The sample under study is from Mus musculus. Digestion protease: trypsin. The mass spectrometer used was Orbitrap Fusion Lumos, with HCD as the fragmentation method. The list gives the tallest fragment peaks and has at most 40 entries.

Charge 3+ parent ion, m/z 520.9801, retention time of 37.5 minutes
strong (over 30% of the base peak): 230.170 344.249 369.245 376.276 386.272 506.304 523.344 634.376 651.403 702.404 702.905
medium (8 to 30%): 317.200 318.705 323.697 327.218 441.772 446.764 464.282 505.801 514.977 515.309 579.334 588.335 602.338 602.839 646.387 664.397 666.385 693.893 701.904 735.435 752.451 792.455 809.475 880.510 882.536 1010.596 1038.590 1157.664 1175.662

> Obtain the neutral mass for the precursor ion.
1559.918 Da. Working: subtract the proton mass 1.00728 from the m/z, then multiply by 3.

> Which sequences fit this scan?
[+229.1629]-RPPTAGTQFK[+229.1629] (confidence 0.99)

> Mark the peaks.
cleaved tag: 230.170
y1: 376.276
b1: 386.272
b7-18(2+): 446.764
precursor-18(3+): 514.977
precursor-17(3+): 515.309
y2: 523.344
y9-18(2+): 579.334
y9(2+): 588.335
y3-17: 634.376
y3: 651.403
b4-17: 664.397
b5-17: 735.435
b6-17: 792.455
y6: 880.510
a8: 1010.596
b8: 1038.590
y9: 1175.662

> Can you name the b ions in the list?
b1 and b8.

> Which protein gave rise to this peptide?
Unconventional myosin-Ia (Myo1a, O88329), residues 559 to 568.

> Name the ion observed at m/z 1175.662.
m/z 1175.662 is identified as y9, representing the last 9 residues (PPTAGTQFK), charge 1+.

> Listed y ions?
y1, y2, y3, y6 and y9.